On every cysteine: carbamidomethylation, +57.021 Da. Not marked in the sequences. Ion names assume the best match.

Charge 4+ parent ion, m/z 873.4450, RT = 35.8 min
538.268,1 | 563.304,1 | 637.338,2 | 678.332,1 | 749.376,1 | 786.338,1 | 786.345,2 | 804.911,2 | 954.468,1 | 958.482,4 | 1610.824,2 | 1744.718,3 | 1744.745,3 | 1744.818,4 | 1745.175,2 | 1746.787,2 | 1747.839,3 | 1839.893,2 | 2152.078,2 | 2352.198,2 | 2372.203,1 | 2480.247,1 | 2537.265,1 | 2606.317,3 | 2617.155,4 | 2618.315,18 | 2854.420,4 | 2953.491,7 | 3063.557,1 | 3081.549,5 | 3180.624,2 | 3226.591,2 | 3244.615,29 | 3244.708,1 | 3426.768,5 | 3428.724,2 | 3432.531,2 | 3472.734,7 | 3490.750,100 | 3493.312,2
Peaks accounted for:
y5: 563.304
y6: 678.332
y13 2+: 749.376
y14: 1610.824
y16: 1839.893
y23: 2606.317
y25: 2854.420
y26: 2953.491
y27: 3081.549
y28: 3244.615
b4: 538.268
b5: 637.338
b20: 2352.198
b22: 2537.265
y27-H2O: 3063.557
y28-CH4SO: 3180.624
y28-H2O: 3226.591
prec: 3490.750
Possible identities:
1) FVYQVTM[Oxidation]KPEVANKNDIKTENAYLDISSEK, probability 0.90
Modifications: oxidation on M7
Precursor neutral mass: 3489.751 Da

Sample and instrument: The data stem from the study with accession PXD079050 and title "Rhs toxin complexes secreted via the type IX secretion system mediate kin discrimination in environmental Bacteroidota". The origin of the sample is Chryseobacterium nematophagum. Conditions of this sample: material: culture supernatant (secreted proteins); time: overnight culture; extract: TCA precipitation. Peptides were produced with trypsin as the protease. The instrument was timsTOF HT.